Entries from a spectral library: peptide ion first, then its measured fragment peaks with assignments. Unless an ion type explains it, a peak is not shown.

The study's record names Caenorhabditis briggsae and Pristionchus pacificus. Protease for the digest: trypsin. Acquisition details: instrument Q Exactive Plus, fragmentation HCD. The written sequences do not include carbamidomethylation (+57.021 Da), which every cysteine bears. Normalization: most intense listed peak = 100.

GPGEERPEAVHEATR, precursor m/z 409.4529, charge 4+
127.087 35 a2
143.118 19 internal AV-28
155.082 13 b2
171.113 12 internal AV
175.119 9 y1
212.102 2 b3
307.156 18 y5^2
347.204 9 y3
389.209 3 y10^3
395.198 51 y14^4
395.448 41 y14^4 iso1
405.199 3 p-17^4
405.447 2 p-17^4 iso1
432.222 14 y11^3
475.235 8 y12^3
476.247 21 y4
494.243 100 y13^3
505.256 3 y9^2
526.595 4 y14^3
526.929 5 y14^3 iso1
613.304 7 y5
Confidence: confident

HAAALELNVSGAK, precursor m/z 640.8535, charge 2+
110.072 61 imm. H
129.102 12 y1-18
130.087 4 y1-17
147.113 11 y1
157.134 22 internal AL-28
181.108 24 a2
185.129 9 internal AL
201.124 2 y2-17
209.103 100 b2
214.119 2 internal NV
218.151 4 y2
262.130 14 b3-18
275.172 5 y3
280.141 14 b3
351.178 11 b4
362.204 10 y4
436.266 2 a5
460.255 3 b9^2
461.271 3 y5
464.262 7 b5
575.314 6 y6
593.304 5 b6
631.849 18 p-18^2
688.398 7 y7
706.390 4 b7
817.446 10 y8
820.428 6 b8
919.503 5 b9
930.528 13 y9
1001.564 17 y10
1006.536 2 b10
1072.601 52 y11
1143.638 23 y12
Confidence: confident